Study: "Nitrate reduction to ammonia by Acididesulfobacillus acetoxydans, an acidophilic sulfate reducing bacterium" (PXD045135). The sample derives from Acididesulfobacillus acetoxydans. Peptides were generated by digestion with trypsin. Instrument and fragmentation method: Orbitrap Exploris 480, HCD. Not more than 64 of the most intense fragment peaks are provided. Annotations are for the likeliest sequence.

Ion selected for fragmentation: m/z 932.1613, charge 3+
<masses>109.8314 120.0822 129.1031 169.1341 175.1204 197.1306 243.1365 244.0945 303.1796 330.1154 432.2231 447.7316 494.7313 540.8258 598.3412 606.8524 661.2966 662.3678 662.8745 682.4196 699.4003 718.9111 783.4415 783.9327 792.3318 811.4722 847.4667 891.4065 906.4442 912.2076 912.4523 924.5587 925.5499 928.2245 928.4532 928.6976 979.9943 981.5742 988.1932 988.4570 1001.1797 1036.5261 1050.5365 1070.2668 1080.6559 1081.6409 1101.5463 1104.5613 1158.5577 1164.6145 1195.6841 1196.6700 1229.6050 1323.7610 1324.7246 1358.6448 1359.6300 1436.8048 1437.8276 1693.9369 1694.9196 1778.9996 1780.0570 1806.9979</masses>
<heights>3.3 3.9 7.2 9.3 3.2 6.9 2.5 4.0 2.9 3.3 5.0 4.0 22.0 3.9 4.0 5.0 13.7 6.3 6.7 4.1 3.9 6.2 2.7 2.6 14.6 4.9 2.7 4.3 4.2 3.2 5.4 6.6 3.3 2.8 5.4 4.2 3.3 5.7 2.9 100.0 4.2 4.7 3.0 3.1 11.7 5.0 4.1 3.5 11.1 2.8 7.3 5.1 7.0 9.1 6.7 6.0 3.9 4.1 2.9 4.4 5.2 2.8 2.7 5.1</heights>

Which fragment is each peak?
169.1341 int(PV-CO) | 175.1204 y(1) | 197.1306 int(PV) | 243.1365 int(EL) | 244.0945 int(DQ) | 303.1796 y(2) | 432.2231 y(3) | 494.7313 y(9)^2+ | 540.8258 b(10)^2+ | 598.3412 b(11)^2+ | 661.2966 y(6) | 662.3678 b(12)^2+ | 662.8745 b(12)^2+ 13C | 682.4196 b(6) | 718.9111 b(13)^2+ | 783.4415 b(14)^2+ | 792.3318 y(7) | 811.4722 b(7) | 847.4667 b(16)^2+ | 891.4065 y(8) | 924.5587 b(8) | 981.5742 b(9) | 988.4570 y(9) | 1080.6559 b(10) | 1101.5463 y(10) | 1158.5577 y(11) | 1195.6841 b(11) | 1229.6050 y(12) | 1323.7610 b(12) | 1358.6448 y(13) | 1436.8048 b(13) | 1693.9369 b(16) | 1806.9979 b(17)

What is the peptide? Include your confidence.
IARLLDELGVDQIEAGIPVMGGDEQR
Estimated probability: 99%